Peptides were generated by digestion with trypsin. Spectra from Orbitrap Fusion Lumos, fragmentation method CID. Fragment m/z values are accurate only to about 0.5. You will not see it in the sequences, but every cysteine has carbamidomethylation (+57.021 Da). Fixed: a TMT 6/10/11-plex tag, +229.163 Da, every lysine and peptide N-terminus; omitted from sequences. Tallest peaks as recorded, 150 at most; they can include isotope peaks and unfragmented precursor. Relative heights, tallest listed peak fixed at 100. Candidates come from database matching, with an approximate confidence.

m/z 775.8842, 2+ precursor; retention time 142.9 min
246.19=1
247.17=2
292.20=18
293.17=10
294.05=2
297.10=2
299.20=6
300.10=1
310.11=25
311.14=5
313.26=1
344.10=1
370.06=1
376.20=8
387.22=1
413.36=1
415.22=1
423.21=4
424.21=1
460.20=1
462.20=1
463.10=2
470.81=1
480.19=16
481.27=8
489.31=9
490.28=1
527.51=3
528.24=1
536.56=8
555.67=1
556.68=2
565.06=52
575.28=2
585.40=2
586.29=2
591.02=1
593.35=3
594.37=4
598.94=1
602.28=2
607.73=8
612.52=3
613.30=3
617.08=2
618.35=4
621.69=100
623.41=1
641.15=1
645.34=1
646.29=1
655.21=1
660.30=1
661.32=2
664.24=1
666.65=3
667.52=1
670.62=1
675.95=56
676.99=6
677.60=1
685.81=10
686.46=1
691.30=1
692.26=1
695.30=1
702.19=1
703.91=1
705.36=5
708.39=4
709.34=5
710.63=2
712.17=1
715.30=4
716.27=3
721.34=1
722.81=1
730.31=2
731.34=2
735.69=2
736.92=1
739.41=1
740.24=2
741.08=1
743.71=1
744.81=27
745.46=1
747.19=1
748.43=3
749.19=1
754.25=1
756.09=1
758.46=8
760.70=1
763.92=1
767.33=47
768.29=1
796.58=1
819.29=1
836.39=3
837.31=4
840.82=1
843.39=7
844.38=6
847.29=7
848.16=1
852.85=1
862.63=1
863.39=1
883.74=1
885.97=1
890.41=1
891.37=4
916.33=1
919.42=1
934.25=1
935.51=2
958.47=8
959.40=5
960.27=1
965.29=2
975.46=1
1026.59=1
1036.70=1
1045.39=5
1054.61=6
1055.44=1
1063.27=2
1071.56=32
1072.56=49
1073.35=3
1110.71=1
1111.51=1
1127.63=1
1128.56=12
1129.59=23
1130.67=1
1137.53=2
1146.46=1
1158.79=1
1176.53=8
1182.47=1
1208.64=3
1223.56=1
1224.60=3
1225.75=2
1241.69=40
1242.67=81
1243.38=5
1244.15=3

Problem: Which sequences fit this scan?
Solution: NAGNEQDLGIQY (99%)

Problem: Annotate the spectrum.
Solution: 1241.69 -> b10 | 1071.56 -> b8 | 310.11 -> y2 | 292.20 -> y2-H2O | 480.19 -> y4 | 1128.56 -> b9 | 958.47 -> b7 | 843.39 -> b6 | 959.40 -> b7 isotope | 715.30 -> b5 | 423.21 -> y3 | 708.39 -> y6 | 593.35 -> y5 | 1224.60 -> b10-NH3 | 836.39 -> y7 | 1225.75 -> b10-NH3 isotope | 424.21 -> y3 isotope

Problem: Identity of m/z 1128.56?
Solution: m/z 1128.56 is due to b9, that is, the first 9 residues (NAGNEQDLG), charge 1+.